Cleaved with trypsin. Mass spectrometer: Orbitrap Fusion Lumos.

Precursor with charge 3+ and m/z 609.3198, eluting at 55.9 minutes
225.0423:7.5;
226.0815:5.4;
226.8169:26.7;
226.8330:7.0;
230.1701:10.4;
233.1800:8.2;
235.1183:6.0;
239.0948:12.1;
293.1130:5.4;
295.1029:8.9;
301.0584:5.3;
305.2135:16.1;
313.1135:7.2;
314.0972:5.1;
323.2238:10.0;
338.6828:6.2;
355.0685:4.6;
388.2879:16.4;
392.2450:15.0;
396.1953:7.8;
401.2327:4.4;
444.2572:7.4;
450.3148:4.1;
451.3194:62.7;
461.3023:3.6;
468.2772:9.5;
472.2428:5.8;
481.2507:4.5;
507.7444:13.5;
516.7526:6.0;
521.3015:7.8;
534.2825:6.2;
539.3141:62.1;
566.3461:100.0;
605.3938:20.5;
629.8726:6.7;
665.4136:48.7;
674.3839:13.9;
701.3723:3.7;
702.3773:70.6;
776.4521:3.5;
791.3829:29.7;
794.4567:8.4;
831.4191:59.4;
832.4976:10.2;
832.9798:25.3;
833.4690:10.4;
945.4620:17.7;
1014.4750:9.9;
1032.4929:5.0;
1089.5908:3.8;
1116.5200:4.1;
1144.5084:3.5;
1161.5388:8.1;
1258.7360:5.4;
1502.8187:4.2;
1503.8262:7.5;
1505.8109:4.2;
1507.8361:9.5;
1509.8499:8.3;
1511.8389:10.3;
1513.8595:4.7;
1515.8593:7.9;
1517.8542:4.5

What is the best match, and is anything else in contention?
{"[+304.2071]-SFYENSEVDK[+304.2071]": "99%"}

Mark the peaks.
293.1130 (int. YE); 305.2135 (intact tag); 392.2450 (b1); 451.3194 (y1); 521.3015 (b2-H2O); 539.3141 (b2); 566.3461 (y2); 665.4136 (y3); 674.3839 (a3); 702.3773 (b3); 776.4521 (y4-H2O); 794.4567 (y4); 831.4191 (b4); 945.4620 (b5); 1014.4750 (b6-H2O); 1032.4929 (b6); 1144.5084 (b7-NH3); 1161.5388 (b7)

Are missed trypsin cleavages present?
Count: 0.

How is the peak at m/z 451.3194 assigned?
The ion observed at m/z 451.3194 is y1. It represents the last residue (K), charge 1+.